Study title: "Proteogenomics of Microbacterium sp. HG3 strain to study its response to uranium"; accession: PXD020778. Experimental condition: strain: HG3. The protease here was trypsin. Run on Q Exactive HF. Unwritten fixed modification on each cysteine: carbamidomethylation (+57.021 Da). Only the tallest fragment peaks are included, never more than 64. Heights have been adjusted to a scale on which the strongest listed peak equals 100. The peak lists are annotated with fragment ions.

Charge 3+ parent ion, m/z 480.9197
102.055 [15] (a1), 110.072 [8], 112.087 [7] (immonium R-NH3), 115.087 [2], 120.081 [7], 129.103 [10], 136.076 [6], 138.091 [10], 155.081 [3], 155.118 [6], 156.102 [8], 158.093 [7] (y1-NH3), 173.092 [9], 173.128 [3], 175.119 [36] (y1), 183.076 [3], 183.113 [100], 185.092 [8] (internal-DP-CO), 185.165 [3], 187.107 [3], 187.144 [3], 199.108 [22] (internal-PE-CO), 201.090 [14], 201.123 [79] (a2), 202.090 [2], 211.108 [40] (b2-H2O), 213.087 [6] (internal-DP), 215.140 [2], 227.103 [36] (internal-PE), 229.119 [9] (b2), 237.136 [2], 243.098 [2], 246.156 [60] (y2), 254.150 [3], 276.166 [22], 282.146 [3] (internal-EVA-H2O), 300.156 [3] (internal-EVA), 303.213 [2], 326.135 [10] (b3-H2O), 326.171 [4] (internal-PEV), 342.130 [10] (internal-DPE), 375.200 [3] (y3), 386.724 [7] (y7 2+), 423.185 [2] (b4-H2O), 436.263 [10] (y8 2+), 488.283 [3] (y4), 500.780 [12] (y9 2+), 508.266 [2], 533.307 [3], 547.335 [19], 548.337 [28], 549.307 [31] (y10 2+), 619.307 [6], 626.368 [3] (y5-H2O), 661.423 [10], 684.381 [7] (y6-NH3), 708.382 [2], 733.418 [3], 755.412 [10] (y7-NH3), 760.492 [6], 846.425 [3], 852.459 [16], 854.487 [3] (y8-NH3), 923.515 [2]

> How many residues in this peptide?
Its length is 13 residues.

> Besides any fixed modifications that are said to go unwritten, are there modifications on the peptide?
Modifications to report: none.

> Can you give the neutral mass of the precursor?
The neutral mass is 1439.737 Da, from (m/z − 1.00728) × 3.

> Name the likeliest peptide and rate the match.
EVDPEVAGRIEAR
Confidence: secure, 99%

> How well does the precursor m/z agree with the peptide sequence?
Against the calculated m/z of 480.9196, the error is +0.3 ppm.